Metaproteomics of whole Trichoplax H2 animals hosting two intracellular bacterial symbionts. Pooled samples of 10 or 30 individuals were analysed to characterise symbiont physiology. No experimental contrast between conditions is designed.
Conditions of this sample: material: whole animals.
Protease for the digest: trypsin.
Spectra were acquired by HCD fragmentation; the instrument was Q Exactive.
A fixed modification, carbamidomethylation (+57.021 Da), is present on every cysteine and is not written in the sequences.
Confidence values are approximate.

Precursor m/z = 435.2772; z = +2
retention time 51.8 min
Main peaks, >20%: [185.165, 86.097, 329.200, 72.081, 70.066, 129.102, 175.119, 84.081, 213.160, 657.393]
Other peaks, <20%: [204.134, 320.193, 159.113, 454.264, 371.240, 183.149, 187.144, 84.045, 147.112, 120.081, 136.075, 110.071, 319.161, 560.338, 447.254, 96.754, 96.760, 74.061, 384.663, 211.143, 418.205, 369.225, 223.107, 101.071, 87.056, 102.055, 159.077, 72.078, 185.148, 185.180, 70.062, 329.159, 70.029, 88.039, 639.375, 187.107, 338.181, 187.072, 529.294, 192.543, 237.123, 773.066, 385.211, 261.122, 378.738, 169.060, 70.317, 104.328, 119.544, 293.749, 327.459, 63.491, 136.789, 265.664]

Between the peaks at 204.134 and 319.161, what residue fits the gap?
Difference 115.027, in line with aspartate (D) (residue mass 115.027).

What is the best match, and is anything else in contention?
1. LVPLKDGK, probability 99%

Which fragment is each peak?
70.066 [imm. P], 72.081 [imm. V], 84.081 [imm. K-NH3], 86.097 [imm. L/I], 88.039 [imm. D], 129.102 [y1-H2O], 147.112 [y1], 183.149 [PL-CO internal], 185.165 [a2], 187.107 [y2-NH3], 204.134 [y2], 211.143 [PL internal], 213.160 [b2], 319.161 [y3], 320.193 [y6-H2O^2+], 329.200 [y6^2+], 378.738 [y7^2+], 447.254 [y4], 454.264 [PLKD internal], 560.338 [y5], 639.375 [y6-H2O], 657.393 [y6]